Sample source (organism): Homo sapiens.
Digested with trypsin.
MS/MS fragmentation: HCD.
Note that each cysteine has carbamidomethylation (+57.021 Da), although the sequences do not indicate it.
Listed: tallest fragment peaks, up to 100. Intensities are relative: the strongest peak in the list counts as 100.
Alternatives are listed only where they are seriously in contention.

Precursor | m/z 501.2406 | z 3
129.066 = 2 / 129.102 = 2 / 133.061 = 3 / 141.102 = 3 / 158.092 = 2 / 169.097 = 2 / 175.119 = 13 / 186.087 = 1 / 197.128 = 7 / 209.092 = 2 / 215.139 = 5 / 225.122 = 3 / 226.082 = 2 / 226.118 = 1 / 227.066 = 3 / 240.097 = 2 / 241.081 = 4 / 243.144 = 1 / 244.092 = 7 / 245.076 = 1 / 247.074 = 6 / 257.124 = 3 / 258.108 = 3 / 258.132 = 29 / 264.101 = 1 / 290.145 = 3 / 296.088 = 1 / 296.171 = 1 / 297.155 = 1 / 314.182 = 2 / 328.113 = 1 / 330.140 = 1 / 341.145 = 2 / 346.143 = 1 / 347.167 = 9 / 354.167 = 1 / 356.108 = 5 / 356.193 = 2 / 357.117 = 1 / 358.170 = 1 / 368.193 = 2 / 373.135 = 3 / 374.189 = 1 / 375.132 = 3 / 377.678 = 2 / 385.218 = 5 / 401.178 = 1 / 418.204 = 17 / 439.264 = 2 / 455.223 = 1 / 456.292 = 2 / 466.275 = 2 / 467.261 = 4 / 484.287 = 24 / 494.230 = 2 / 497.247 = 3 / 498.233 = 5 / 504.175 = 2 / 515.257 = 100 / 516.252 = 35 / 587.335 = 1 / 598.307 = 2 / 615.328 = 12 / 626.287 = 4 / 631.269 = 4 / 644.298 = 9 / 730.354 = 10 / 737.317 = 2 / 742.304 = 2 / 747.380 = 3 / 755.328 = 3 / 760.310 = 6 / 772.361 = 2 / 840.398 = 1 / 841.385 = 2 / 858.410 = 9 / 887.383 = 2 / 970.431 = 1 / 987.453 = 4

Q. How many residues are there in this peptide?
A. Length: 14 residues.

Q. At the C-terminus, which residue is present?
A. Arginine, written R.

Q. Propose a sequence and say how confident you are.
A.
  KNAAVMDQEPAGDR - 99%

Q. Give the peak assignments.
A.
internal AG	129.066
internal PA-CO	141.102
y(1)-NH3	158.092
internal PA	169.097
y(1)	175.119
internal NA	186.087
b(2)-NH3	226.118
internal QE-H2O	240.097
b(2)	243.144
internal DQ	244.092
internal MD	247.074
internal NAA	257.124
internal QE	258.108
y(5)++	258.132
y(2)	290.145
b(3)-H2O	296.171
b(3)-NH3	297.155
b(3)	314.182
y(3)-NH3	330.140
internal PAGD	341.145
internal VMD	346.143
y(3)	347.167
internal NAAV	356.193
b(4)-NH3	368.193
internal DQE	373.135
internal MDQ	375.132
y(7)-H2O++	377.678
b(4)	385.218
y(4)-NH3	401.178
y(4)	418.204
a(5)	456.292
b(5)-H2O	466.275
b(5)-NH3	467.261
b(5)	484.287
b(9)++	494.230
y(5)-H2O	497.247
y(5)-NH3	498.233
internal MDQE	504.175
y(5)	515.257
a(6)	587.335
b(6)-NH3	598.307
b(6)	615.328
y(6)-H2O	626.287
y(6)	644.298
b(7)	730.354
y(7)-NH3	755.328
y(7)	772.361
b(8)-H2O	840.398
b(8)-NH3	841.385
b(8)	858.410
y(8)	887.383
b(9)-NH3	970.431
b(9)	987.453

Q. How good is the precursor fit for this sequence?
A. The m/z calculates to 501.2403, so the error is +0.6 ppm.

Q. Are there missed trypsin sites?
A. 1, after K1.

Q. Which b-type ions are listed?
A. b2, b3, b4, b5, b6, b7, b8 and b9.